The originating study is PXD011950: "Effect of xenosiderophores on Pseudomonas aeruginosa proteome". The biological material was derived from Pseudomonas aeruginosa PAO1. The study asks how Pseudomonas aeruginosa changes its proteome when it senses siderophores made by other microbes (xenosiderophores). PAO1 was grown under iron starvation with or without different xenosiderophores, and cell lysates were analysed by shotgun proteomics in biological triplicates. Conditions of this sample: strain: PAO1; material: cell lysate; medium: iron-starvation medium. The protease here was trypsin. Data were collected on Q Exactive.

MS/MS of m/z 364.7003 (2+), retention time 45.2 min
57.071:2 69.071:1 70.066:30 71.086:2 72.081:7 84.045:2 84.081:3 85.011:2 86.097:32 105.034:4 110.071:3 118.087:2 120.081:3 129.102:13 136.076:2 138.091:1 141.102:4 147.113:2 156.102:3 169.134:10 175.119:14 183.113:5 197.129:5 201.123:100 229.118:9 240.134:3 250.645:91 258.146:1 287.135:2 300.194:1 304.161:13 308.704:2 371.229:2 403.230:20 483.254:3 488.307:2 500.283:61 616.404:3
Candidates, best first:
1. LDPANAK	75%
2. another sequence or form	25%
Precursor neutral mass: 727.386 Da
Matched peaks:
* 147.113 = y1
* 403.230 = y4
* 500.283 = y5
* 250.645 = y5^2
* 229.118 = b2
* 129.102 = y1-18
* 483.254 = y5-17
* 201.123 = a2
* 70.066 = imm(P)
* 84.081 = imm(K-17)
* 86.097 = imm(L/I)